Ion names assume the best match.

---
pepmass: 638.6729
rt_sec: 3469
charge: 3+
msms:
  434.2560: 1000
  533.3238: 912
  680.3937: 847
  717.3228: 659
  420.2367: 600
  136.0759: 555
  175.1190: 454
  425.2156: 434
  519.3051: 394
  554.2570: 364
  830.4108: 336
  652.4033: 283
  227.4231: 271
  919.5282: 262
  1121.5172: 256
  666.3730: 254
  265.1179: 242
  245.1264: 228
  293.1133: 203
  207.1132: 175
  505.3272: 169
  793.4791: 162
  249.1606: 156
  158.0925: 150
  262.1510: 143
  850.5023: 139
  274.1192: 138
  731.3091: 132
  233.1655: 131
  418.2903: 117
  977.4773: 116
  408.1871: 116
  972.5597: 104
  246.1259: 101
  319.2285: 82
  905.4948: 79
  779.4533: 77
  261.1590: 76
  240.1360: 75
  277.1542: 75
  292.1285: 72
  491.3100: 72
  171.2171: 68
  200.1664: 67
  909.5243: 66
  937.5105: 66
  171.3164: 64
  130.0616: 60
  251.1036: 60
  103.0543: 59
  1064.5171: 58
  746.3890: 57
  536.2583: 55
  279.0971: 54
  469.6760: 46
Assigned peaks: -
Match: no peptide assigned
Neutral mass: 1912.997 Da

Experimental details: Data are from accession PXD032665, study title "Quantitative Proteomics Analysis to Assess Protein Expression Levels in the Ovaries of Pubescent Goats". Sample origin: Capra hircus. The sample: strain: Anhui white goat; material: ovary; itraq mix: prepubertal and pubertal ovaries. The protease here was trypsin. The data come from Q Exactive HF.